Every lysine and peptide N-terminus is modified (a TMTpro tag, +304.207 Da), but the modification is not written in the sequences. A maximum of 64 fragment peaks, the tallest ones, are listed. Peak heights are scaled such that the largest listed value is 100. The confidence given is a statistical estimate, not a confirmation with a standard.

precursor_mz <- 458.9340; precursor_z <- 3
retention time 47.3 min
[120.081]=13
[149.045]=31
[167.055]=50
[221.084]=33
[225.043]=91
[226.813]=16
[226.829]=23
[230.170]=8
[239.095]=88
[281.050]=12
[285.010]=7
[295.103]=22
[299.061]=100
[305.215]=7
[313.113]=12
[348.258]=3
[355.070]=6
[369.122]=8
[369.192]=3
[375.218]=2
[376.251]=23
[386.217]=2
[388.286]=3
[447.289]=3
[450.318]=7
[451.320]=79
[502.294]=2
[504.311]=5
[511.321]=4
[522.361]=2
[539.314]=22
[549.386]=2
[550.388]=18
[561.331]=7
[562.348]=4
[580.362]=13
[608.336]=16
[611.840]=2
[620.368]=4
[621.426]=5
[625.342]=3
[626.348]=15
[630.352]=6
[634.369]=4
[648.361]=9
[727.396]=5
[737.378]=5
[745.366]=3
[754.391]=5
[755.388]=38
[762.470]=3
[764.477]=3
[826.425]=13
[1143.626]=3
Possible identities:
1. AAGGSFEK 99%
Modifications: only the fixed ones; Elemental formula: C49[13C]14H101N11[15N]4O18; Precursor mass error: +0.1 ppm; Cleavages seen: 7 of 7; Protein: DNA polymerase III subunit delta' (holB, Q6MP27); Taxon: Bdellovibrio bacteriovorus; Observed mass: 1373.780 Da
Assigned peaks: [(451.320, "y1"), (376.251, "b1"), (120.081, "imm F"), (580.362, "y2"), (648.361, "b5"), (561.331, "b4"), (305.215, "whole tag"), (630.352, "b5-H2O"), (504.311, "b3"), (620.368, "a5"), (562.348, "y2-H2O"), (447.289, "b2"), (348.258, "a1")]

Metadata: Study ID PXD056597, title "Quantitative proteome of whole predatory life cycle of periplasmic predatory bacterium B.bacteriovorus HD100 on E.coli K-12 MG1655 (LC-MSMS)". The sample derives from Bdellovibrio bacteriovorus HD100. Sample conditions: strain: HD100 and K-12 MG1655; material: cell pellet; genotype: wild type; medium: Ca/HEPES buffer. The protease used was trypsin. The experiment used Orbitrap Fusion Lumos as its mass spectrometer.